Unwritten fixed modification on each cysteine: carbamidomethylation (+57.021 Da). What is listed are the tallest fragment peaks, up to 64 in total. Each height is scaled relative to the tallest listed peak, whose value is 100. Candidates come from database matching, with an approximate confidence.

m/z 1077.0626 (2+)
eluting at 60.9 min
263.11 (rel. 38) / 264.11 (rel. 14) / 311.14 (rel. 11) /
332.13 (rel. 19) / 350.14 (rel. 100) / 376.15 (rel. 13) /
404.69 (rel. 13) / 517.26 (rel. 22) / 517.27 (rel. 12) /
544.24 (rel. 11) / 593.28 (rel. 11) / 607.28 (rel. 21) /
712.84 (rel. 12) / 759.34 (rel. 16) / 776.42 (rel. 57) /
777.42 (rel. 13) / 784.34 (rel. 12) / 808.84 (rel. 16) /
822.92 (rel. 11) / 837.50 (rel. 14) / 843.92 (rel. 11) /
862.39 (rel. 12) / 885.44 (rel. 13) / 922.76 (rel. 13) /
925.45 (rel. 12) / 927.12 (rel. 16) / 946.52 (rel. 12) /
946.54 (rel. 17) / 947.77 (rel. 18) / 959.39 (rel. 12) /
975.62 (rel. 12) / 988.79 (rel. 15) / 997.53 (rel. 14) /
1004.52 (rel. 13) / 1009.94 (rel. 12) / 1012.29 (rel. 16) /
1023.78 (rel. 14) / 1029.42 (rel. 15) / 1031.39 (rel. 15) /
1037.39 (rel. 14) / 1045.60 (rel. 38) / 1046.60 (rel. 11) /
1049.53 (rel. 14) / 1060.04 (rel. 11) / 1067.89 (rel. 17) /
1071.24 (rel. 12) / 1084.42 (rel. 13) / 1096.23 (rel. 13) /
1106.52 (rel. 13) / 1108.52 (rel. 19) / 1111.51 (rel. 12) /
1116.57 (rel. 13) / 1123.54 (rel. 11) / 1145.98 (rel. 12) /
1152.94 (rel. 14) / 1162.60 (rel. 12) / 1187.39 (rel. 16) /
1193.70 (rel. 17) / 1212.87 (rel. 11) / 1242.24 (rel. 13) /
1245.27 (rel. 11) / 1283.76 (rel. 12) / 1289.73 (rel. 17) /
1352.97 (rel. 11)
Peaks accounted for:
y2 +PF: 263.11
y3 +S: 350.14
y6 +TGV: 607.28
y11: 1108.52
b3 +LAM[Oxidation]: 332.13
b7: 776.42
b9 +GL: 946.54
b10 +V: 1045.60
b7 isotope: 777.42
b10 isotope: 1046.60
Putative peptide: LAM[Oxidation]IAFLGLVSQANTTGVSPF
Conf.: strong
Modified residues: oxidation on M3 | Formula: C98H157N23O29S | Mass error: -6.1 ppm | Cleavages seen: 7 of 20 | Observed mass: 2152.111 Da | Specificity: one end was not made by the enzyme

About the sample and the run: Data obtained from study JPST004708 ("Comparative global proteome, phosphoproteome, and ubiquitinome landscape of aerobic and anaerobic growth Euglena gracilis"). Sample: Euglena gracilis. Conditions of this sample: strain: NIES-48; material: cells; treatment: aerobic; medium: nitrogen-free modified Cramer-Myers medium pH 3.5; extract: K-epsilon-GG ubiquitin remnant peptide enrichment; method: timsTOF HT, 60 min gradient, DDA. The sample was digested using trypsin. Fragment m/z values are accurate only to about 0.5.